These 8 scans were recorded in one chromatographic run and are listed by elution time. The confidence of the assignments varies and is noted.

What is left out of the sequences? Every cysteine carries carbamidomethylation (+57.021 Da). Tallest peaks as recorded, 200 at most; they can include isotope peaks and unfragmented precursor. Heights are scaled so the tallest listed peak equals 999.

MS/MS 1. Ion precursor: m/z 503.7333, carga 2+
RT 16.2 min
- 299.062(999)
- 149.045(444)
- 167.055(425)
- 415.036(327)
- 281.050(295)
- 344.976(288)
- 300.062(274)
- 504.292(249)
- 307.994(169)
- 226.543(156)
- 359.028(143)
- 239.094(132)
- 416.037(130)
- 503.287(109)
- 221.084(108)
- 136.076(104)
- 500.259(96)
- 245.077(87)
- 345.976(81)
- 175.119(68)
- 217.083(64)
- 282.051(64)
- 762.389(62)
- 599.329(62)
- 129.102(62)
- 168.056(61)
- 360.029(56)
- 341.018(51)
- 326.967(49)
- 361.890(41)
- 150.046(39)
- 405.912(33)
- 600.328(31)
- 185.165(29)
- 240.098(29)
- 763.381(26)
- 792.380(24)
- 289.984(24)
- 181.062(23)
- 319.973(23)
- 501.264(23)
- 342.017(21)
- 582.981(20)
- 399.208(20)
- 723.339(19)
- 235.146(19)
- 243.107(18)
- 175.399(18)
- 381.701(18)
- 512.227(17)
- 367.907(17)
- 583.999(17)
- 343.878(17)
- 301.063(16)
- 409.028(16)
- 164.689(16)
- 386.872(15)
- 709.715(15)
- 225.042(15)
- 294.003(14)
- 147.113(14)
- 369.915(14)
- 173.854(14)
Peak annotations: 175.12 y(1), 399.21 y(3), 500.26 y(4), 599.33 y(5), 762.39 y(6), 381.70 y(6) 2+, 245.08 b(2), 217.08 a(2), 136.08 Imm-Y, 501.26 y(4) 13C, 600.33 y(5) 13C
Match: DEYVTHSR [80%]; alternatively other [20%]
Measured neutral mass: 1005.452 Da

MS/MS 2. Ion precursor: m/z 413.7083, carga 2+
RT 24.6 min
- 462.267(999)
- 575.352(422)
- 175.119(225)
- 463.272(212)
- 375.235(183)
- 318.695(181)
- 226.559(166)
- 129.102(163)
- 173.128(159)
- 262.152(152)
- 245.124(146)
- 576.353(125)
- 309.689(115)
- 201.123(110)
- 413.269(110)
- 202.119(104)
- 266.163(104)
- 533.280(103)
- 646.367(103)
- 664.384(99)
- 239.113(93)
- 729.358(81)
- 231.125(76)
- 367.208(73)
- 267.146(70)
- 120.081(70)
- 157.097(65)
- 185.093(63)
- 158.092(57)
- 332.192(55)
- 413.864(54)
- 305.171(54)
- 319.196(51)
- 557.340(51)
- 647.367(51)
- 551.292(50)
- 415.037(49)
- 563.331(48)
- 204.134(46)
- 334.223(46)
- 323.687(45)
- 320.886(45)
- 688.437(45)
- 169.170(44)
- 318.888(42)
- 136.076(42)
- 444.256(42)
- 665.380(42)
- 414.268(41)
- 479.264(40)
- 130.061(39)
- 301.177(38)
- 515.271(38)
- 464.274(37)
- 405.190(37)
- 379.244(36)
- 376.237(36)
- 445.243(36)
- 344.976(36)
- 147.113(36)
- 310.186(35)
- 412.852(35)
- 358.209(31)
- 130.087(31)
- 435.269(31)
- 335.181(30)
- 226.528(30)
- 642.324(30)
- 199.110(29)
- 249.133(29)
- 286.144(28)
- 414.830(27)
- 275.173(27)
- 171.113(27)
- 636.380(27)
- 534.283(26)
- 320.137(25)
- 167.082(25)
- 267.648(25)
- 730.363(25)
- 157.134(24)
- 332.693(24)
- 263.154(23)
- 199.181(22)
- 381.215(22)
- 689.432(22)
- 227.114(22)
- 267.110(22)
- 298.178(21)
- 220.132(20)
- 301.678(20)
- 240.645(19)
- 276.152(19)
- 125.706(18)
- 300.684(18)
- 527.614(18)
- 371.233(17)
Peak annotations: 147.11 y(1), 204.13 y(2), 275.17 y(3), 332.19 y(4), 479.26 y(5), 642.32 y(6), 729.36 y(7), 185.09 b(2), 129.10 y(1)-H2O, 130.09 y(1)-NH3, 167.08 b(2)-H2O, 157.10 a(2), 405.19 prec-NH3 2+, 120.08 Imm-F, 136.08 Imm-Y, 730.36 y(7) 13C
Match: PSYFGAGK [90%]
PTMs: none; Molecular formula: C39H55N9O11; Mass error: -0.1 ppm; Intensity explained: 12%; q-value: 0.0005; Measured neutral mass: 825.402 Da; Specificity: one end was not made by the enzyme

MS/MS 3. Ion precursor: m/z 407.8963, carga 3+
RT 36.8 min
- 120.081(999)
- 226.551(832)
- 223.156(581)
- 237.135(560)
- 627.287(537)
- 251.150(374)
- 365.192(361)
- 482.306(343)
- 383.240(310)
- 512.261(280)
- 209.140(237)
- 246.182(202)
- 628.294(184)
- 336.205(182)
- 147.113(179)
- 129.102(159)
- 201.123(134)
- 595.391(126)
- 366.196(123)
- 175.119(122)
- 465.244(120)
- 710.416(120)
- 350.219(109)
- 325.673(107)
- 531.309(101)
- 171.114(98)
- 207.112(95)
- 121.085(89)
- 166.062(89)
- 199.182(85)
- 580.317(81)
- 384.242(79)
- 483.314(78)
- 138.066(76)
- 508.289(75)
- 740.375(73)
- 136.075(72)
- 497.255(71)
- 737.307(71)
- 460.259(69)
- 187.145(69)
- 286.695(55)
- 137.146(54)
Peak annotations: 175.12 y(1), 482.31 y(4), 710.42 y(6), 251.15 b(2), 365.19 b(3), 512.26 b(4), 740.38 b(6), 223.16 a(2), 120.08 Imm-F, 121.09 Imm-F 13C, 366.20 b(3) 13C, 483.31 y(4) 13C
Match: HLNFVEPLPR [95%]
PTMs: none; Molecular formula: C57H88N16O14; Mass error: +0.4 ppm; Intensity explained: 40%; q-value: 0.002; Measured neutral mass: 1220.667 Da; Specificity: one end was not made by the enzyme

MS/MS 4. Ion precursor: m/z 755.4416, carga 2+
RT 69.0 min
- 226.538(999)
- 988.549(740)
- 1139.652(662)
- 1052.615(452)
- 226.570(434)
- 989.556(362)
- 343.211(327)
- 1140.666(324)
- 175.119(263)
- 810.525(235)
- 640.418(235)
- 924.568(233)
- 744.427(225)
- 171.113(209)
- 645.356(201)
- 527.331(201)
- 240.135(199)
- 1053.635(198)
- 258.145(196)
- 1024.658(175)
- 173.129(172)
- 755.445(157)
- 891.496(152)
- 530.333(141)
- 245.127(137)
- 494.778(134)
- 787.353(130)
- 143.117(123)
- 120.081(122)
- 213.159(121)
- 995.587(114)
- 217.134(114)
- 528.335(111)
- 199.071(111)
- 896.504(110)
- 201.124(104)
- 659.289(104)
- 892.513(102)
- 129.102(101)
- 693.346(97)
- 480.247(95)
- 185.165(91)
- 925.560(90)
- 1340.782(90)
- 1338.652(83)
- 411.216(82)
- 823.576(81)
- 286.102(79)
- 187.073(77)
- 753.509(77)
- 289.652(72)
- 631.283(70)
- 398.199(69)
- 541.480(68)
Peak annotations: no assignments
Match: no confident match
Measured neutral mass: 1508.869 Da

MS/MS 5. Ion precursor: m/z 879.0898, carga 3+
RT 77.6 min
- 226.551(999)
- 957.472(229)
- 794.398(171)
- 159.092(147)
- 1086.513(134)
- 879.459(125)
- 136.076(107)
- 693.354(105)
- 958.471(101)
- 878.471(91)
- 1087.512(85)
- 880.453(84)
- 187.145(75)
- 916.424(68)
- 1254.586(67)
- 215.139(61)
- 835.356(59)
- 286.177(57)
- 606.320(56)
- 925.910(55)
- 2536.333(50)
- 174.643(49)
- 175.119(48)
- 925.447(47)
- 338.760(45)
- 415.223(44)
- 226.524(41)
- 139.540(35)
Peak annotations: 175.12 y(1), 606.32 y(6), 693.35 y(7), 794.40 y(8), 957.47 y(9), 1086.51 y(10), 215.14 b(2), 286.18 b(3), 415.22 b(4), 1254.59 y(11)-H2O, 916.42 y(16)-NH3 2+, 187.15 a(2), 136.08 Imm-Y, 159.09 Imm-W, 958.47 y(9) 13C, 1087.51 y(10) 13C
Match: TLAEITSAPTTYNWEYTSSSSGLR [90%]
PTMs: none; Molecular formula: C115H175N29O42; Mass error: +1.0 ppm; Intensity explained: 48%; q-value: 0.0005; Measured neutral mass: 2634.248 Da; Specificity: one end was not made by the enzyme

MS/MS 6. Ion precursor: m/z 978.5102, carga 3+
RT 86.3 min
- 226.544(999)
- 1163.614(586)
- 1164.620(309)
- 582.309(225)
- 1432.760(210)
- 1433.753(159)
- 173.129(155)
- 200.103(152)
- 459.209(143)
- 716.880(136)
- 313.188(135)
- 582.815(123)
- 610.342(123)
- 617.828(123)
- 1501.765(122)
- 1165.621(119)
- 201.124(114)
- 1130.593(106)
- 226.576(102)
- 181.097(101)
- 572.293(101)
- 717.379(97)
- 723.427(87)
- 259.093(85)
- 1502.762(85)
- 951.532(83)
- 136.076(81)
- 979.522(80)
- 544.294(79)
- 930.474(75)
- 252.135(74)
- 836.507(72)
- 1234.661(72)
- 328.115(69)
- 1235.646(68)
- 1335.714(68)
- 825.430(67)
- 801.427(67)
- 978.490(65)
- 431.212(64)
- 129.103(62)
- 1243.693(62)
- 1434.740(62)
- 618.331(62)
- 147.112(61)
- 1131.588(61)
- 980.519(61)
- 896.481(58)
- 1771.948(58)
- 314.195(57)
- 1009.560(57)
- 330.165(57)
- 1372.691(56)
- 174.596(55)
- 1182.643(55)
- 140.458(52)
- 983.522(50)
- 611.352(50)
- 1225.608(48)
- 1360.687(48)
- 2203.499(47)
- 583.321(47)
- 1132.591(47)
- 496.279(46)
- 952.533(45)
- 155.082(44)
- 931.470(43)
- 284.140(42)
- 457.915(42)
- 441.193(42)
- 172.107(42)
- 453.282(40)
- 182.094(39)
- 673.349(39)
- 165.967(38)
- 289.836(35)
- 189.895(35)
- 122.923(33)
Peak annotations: no assignments
Match: no reliable match
Measured neutral mass: 2932.509 Da

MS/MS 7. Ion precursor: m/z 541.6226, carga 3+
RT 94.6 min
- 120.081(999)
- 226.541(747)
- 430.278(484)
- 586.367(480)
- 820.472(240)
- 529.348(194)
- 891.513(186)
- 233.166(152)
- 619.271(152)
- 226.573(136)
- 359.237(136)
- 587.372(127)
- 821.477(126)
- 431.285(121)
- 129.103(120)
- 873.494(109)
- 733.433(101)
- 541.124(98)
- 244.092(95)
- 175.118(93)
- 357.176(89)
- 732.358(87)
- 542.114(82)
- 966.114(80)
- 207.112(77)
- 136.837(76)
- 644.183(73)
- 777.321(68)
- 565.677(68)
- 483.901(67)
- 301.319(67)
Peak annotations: 359.24 y(3), 430.28 y(4), 529.35 y(5), 586.37 y(6), 733.43 y(7), 820.47 y(8), 891.51 y(9), 619.27 b(5), 732.36 b(6), 873.49 y(9)-H2O, 233.17 a(2), 244.09 int DQ, 357.18 int DQL, 120.08 Imm-F, 431.29 y(4) 13C, 587.37 y(6) 13C, 821.48 y(8) 13C
Match: FLDDQLASFGVAGLR(me) [70%]; alternatively other [30%]
Measured neutral mass: 1621.846 Da

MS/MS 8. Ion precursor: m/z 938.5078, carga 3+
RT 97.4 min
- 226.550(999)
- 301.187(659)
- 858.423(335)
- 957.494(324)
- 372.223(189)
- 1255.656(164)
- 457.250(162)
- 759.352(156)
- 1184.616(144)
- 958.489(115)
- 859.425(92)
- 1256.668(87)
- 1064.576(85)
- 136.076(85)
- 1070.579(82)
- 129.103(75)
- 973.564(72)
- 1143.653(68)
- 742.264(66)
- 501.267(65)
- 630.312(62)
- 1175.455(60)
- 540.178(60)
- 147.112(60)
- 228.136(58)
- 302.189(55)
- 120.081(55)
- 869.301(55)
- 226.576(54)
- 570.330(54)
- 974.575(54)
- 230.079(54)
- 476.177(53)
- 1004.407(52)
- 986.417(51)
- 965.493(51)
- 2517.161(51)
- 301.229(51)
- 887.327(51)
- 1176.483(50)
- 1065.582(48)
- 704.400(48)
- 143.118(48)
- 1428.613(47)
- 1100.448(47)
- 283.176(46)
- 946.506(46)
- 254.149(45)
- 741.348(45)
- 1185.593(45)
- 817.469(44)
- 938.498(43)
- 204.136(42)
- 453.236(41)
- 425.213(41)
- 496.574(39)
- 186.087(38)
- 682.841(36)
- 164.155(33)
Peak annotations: 147.11 y(1), 704.40 y(7), 817.47 y(8), 973.56 y(10), 1143.65 y(12), 965.49 b(10), 1064.58 b(11), 129.10 y(1)-H2O, 120.08 Imm-F, 974.58 y(10) 13C, 1065.58 b(11) 13C
Match: QPGIPNSTVAVFGCGAIGLGVIATSAQVK as its M+1 isotope [90%]
PTMs: only the fixed ones; Molecular formula: C124H206N34O38S; Intensity explained: 11%; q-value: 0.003; Measured neutral mass: 2812.502 Da (M+1 peak)

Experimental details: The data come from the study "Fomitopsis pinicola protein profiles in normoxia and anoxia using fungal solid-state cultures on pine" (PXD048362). Organism(s): Fomitopsis pinicola. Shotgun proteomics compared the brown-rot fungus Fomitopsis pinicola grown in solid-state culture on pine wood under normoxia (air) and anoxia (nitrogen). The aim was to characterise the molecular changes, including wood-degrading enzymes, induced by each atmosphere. The digesting enzyme was trypsin. The measurements were made on Orbitrap Exploris 480.